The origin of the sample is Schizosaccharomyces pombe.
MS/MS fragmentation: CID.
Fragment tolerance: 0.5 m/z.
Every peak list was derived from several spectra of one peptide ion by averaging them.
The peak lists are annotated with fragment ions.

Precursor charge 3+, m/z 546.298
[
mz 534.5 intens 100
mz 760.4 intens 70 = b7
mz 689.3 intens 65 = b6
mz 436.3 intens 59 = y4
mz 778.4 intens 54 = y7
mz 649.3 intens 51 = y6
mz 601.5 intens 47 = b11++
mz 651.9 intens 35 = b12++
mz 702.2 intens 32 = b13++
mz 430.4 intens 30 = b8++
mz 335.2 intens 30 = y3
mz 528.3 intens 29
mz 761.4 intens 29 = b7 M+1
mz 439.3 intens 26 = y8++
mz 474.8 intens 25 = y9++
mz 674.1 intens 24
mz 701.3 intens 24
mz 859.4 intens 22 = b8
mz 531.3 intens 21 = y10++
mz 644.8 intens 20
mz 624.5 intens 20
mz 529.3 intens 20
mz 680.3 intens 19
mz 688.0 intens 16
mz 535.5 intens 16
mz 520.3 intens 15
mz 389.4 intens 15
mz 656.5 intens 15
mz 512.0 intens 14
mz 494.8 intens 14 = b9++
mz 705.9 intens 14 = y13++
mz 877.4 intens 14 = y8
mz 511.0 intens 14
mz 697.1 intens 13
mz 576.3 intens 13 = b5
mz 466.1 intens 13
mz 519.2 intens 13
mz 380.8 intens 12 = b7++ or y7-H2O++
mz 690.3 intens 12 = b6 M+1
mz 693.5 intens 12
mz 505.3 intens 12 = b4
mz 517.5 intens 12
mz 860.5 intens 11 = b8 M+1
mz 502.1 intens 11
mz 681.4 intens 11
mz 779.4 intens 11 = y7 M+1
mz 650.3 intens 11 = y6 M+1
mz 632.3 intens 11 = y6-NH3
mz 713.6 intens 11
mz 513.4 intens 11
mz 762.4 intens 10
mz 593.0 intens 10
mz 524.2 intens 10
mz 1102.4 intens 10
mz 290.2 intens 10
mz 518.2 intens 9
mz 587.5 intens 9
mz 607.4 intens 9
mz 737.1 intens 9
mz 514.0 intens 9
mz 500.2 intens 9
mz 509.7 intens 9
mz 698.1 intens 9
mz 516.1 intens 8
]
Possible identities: {"LLDYALAVENVTTSK": "99%"}
Formula: C73H121N17O25
Calculated monoisotopic mass: 1635.8720 Da
Explained intensity: 55%
Protein: Probable ATP-citrate synthase subunit 1 (SPBC1703.07, Q9P7W3)
Protein positions: 523-537
Residues the ladder does not order: D3-Y4, N10-V11, S14-K15